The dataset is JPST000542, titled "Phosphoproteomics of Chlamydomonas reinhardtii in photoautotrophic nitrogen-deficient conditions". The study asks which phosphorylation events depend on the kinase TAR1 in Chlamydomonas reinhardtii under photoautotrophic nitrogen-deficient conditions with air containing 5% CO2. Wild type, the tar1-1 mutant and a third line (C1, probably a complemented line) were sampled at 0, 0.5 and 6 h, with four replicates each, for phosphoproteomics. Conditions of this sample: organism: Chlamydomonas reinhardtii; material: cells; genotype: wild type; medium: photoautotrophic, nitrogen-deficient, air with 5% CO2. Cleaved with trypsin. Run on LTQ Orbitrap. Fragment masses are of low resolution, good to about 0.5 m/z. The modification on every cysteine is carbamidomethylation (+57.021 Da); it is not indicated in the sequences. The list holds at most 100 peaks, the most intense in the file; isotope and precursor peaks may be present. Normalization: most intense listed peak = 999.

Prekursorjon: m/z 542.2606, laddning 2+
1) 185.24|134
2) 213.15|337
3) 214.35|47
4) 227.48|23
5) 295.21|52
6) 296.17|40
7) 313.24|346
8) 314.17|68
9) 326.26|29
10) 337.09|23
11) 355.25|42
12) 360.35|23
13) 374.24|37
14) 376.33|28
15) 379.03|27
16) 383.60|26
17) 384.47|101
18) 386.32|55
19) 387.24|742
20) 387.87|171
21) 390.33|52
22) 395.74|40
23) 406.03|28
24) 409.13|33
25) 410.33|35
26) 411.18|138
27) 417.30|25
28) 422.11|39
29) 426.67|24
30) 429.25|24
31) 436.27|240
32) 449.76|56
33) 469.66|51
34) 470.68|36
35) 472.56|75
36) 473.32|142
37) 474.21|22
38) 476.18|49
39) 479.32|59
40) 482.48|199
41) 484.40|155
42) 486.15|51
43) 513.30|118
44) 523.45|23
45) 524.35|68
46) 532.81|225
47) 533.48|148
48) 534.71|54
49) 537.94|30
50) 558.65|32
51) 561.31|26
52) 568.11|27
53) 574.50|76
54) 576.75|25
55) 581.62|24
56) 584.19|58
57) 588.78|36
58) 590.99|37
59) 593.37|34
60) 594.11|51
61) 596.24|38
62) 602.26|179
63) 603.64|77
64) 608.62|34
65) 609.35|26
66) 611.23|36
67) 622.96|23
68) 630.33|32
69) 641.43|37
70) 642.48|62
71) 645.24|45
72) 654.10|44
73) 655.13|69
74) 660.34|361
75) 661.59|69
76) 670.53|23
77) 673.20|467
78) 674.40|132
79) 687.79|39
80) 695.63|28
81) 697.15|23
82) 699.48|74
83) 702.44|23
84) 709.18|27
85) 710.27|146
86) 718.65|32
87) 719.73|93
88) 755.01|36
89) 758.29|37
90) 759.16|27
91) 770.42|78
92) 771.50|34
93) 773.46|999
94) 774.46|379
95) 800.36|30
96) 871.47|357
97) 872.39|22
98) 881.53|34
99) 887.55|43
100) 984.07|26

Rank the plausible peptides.
#1 VLLM(ox)EAPS(ph)K | high, 99%

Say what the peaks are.
185.24 a(2), 213.15 b(2), 313.24 y(3)-H3PO4, 326.26 b(3), 384.47 y(4)-H3PO4, 387.24 y(7)-H3PO4 2+, 411.18 y(3), 436.27 y(7) 2+, 473.32 b(4), 474.21 b(4) isotope, 482.48 y(4), 513.30 y(5)-H3PO4, 533.48 parent-H2O 2+, 602.26 b(5), 611.23 y(5), 660.34 y(6)-H3PO4, 673.20 b(6), 674.40 b(6) isotope, 758.29 y(6), 770.42 b(7), 771.50 b(7) isotope, 773.46 y(7)-H3PO4, 774.46 y(7)-H3PO4 isotope, 871.47 y(7), 872.39 y(7) isotope

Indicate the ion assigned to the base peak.
mz=773.46; ion=y(7)-H3PO4; description=the last 7 residues (LMEAPSK), charge 1+ after loss of phosphoric acid

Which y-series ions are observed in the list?
y3, y4, y5, y6 and y7.